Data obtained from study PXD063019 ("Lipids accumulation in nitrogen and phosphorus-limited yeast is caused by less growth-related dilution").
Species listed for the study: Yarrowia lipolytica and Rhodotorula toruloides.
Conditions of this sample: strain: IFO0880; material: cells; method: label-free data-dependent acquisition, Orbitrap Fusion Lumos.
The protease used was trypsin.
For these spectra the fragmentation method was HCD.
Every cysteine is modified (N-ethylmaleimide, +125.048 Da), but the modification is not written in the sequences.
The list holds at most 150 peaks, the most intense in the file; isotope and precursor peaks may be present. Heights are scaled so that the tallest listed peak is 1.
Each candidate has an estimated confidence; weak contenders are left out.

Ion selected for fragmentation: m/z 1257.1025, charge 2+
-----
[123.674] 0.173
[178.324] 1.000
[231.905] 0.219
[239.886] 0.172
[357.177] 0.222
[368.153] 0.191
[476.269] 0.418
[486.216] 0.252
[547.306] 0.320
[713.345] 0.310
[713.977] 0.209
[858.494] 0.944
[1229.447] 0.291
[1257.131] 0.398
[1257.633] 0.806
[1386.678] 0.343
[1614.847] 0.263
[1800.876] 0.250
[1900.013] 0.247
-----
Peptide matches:
1. DLQEQVDADLNENGNPTLASLEK (confidence 90%)
Share of listed intensity explained: 44%
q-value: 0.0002
Residues whose order the peaks leave open: D1-Q3, Q5-V6, D7-L10, N11-N15, P16-L18, S20-K23
Ions assigned: {"357.177": "b3", "476.269": "y4", "486.216": "b4", "547.306": "y5", "713.345": "b6", "858.494": "y8", "1386.678": "y13", "1800.876": "y17"}